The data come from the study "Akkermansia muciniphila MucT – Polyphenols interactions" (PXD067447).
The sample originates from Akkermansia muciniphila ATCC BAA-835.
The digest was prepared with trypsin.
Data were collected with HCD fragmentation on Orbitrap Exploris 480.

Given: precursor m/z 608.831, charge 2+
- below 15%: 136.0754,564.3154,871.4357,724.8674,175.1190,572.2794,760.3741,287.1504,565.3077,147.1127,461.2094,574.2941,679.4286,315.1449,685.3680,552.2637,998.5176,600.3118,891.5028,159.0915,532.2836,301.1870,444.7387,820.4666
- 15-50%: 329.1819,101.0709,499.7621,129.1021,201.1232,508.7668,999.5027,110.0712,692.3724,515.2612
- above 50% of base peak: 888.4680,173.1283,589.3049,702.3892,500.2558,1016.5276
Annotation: 147.1127 y1 +K, 532.2836 y4 +NRD, 589.3049 y5 +G, 702.3892 y6 +L, 888.4680 y7 +W, 444.7387 y7²⁺, 1016.5276 y8 +Q, 508.7668 y8²⁺, 565.3077 y9²⁺ +I, 201.1232 b2 +SI, 329.1819 b3 +Q, 515.2612 b4 +W, 685.3680 b6 +LG, 129.1021 y1-H2O, 572.2794 y5-NH3, 871.4357 y7-NH3, 998.5176 y8-H2O, 999.5027 y8-NH3, 499.7621 y8-H2O²⁺, 500.2558 y8-NH3²⁺, 173.1283 a2, 301.1870 a3, 600.3118 parent-NH3²⁺, 287.1504 int. QW-CO, 315.1449 int. QW, 101.0709 immonium Q, 159.0915 immonium W
Peptide call: SIQWLGNRDK
Est. probability: 0.90
Modifications: none
Elemental formula: C53H85N17O16
Calculated monoisotopic mass: 1215.6360 Da
Species: Akkermansia muciniphila
Neutral mass: 1215.647 Da